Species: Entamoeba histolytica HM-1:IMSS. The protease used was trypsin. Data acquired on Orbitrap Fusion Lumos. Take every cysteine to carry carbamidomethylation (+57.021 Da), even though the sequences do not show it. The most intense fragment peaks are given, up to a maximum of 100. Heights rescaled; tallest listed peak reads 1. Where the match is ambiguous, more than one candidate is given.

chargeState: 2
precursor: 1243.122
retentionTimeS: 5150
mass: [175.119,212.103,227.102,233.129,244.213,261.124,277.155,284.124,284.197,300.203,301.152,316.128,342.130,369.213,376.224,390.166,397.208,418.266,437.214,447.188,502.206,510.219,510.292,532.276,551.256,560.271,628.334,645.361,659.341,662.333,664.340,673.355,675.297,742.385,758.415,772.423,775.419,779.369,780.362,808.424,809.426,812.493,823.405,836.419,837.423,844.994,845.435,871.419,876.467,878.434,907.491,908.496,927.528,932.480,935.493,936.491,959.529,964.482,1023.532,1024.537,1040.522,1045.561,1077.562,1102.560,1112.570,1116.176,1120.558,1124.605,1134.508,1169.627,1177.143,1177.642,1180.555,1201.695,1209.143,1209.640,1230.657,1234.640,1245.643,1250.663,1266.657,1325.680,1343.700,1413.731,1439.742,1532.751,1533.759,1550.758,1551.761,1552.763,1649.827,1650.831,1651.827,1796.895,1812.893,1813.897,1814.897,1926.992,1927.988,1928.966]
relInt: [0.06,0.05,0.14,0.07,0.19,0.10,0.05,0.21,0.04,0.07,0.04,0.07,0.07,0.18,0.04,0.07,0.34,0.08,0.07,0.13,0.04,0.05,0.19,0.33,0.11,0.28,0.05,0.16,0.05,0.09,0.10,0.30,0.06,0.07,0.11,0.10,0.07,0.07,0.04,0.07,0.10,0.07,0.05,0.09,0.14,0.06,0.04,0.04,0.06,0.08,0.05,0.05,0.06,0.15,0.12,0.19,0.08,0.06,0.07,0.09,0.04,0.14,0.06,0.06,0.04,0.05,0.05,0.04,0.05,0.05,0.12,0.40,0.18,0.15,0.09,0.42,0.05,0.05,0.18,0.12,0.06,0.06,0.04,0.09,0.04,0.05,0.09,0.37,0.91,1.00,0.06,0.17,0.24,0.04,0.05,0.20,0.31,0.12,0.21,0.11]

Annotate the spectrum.
- 418.266: y4
- 662.333: y6 +ED
- 775.419: y7 +I
- 876.467: y8 +T
- 1023.532: y9 +F
- 1209.640: y11 +SV
- 1550.758: y14 +PED
- 1649.827: y15 +V
- 1812.893: y16 +Y
- 261.124: b2 +YP
- 390.166: b3 +E
- 447.188: b4 +G
- 560.271: b5 +I
- 673.355: b6 +I
- 836.419: b7 +Y
- 935.493: b8 +V
- 1532.751: y14-H2O
- 233.129: a2
- 532.276: a5
- 645.361: a6
- 808.424: a7
- 907.491: a8
- 284.124: int. PEG
- 284.197: int. GII
- 342.130: int. PED
- 376.224: int. IYV
- 397.208: int. PEGI
- 510.292: int. PEGII
- 675.297: int. PEDSVF
- 908.496: a8 iso1
- 1024.537: y9 iso1

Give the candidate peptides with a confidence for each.
YPEGIIYVPEDSVFTIEDASIK
Certainty: 99%